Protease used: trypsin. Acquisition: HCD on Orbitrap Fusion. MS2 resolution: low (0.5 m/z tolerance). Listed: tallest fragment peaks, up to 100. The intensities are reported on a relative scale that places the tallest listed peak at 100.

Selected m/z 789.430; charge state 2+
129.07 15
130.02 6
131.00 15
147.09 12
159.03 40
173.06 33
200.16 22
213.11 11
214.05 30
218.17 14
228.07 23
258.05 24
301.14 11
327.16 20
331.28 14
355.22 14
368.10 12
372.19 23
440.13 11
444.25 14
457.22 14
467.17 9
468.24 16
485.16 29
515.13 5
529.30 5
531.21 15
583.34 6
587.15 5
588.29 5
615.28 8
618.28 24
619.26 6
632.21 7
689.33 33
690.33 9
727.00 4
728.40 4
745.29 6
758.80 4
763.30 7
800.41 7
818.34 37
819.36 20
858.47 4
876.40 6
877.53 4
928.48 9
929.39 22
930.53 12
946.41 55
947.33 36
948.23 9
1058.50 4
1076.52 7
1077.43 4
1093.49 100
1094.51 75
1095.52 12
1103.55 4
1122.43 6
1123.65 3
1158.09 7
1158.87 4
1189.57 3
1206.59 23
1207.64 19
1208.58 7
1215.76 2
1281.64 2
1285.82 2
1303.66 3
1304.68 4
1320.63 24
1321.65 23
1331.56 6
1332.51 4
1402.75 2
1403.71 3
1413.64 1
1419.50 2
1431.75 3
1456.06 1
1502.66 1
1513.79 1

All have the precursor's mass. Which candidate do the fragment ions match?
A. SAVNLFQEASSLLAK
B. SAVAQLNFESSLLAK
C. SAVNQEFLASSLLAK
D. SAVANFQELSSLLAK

A, which is SAVNLFQEASSLLAK. b and y ions matched to peaks: 19 for A, 12 for B, 14 for C and 11 for D.

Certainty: near certain, 99%
Interpreted peaks:
| m/z | ion |
|---|---|
| 129.07 | y1-H2O |
| 131.00 | a2 |
| 147.09 | y1 |
| 159.03 | b2 |
| 218.17 | y2 |
| 258.05 | b3 |
| 331.28 | y3 |
| 355.22 | b4-NH3 |
| 372.19 | b4 |
| 444.25 | y4 |
| 457.22 | a5 |
| 467.17 | b5-H2O |
| 468.24 | b5-NH3 |
| 485.16 | b5 |
| 531.21 | y5 |
| 615.28 | b6-NH3 |
| 618.28 | y6 |
| 619.26 | y6 isotope |
| 632.21 | b6 |
| 689.33 | y7 |
| 690.33 | y7 isotope |
| 800.41 | y8-H2O |
| 818.34 | y8 |
| 819.36 | y8 isotope |
| 928.48 | y9-H2O |
| 929.39 | y9-NH3 |
| 930.53 | y9-NH3 isotope |
| 946.41 | y9 |
| 947.33 | y9 isotope |
| 1076.52 | y10-NH3 |
| 1077.43 | y10-NH3 isotope |
| 1093.49 | y10 |
| 1094.51 | y10 isotope |
| 1189.57 | y11-NH3 |
| 1206.59 | y11 |
| 1207.64 | y11 isotope |
| 1303.66 | y12-NH3 |
| 1320.63 | y12 |
| 1321.65 | y12 isotope |
| 1402.75 | y13-NH3 |
| 1403.71 | a14 |
| 1413.64 | b14-H2O |
| 1431.75 | b14 |